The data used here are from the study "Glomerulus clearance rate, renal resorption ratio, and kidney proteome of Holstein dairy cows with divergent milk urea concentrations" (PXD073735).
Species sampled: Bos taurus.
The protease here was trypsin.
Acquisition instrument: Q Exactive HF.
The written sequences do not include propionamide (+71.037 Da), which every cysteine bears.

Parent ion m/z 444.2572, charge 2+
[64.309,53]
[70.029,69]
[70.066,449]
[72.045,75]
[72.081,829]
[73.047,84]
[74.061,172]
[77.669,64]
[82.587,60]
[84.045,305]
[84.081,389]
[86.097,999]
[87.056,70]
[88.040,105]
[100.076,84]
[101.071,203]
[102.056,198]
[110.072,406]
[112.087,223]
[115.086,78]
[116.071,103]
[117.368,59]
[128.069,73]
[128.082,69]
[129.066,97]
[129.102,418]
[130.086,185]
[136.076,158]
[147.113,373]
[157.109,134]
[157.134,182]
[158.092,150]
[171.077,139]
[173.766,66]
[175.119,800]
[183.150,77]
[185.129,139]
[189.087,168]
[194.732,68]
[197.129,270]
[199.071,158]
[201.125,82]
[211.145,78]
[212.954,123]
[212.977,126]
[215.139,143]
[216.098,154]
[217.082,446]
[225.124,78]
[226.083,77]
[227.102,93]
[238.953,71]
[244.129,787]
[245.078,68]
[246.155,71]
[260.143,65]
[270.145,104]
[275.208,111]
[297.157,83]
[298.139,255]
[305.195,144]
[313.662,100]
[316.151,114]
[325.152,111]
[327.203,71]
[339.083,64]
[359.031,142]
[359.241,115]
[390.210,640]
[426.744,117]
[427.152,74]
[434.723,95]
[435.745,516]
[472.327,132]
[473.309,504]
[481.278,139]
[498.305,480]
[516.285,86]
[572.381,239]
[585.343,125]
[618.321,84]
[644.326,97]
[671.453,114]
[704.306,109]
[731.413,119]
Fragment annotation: {"imm Q-NH3": 84.05, "imm L/I": 86.10, "imm D": 88.04, "imm Q": 101.07, "imm R-NH3": 112.09, "y1-H2O": 157.11, "y1-NH3": 158.09, "y1": 175.12, "int LDS-H2O": 298.14, "int LDS": 316.15, "y3": 390.21, "precursor-NH3++": 435.75, "b4-NH3": 481.28, "b4": 498.31, "b5": 585.34, "y5": 618.32, "y6": 731.41}
Best candidate: RILDSQR
P(correct): 95%
Modified residues: none; Formula: C36H66N14O12; Calculated monoisotopic mass: 886.4985 Da; Backbone bonds with an ion: 5 of 6; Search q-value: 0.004; Source protein: Plasmalemma vesicle associated protein (PLVAP, Q3ZC85); Residues: 424-430; Species: Bos taurus; Precursor neutral mass: 886.500 Da; Residues the ladder does not order: L3-D4